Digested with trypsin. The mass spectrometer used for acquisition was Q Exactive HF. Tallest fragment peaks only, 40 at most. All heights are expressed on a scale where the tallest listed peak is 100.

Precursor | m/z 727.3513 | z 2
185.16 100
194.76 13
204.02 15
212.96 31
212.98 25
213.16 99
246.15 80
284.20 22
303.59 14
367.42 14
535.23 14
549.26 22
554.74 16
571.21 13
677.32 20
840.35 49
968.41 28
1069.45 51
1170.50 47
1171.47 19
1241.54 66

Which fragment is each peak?
246.15: y2+ +AR
549.26: y5+ +STD
677.32: y6+ +Q
840.35: y7+ +M[Dioxidation]
968.41: y8+ +Q
1069.45: y9+ +T
535.23: y9++
1170.50: y10+ +T
1241.54: y11+ +A
213.16: b2+ +VL
284.20: b3+ +A
185.16: a2+

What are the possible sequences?
VLATTQM[Dioxidation]QSTDAR (confidence 90%)

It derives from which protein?
Aminopeptidase N (ANPEP, P79098), residues 203 to 215; the same sequence is also encoded elsewhere (other genes: 2).

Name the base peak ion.
Peak at m/z 185.16, assigned a2+: the first 2 residues (VL), charge 1+, minus CO.

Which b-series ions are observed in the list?
b2 and b3.

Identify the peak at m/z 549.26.
The ion y5+ accounts for m/z 549.26: the last 5 residues (STDAR), charge 1+.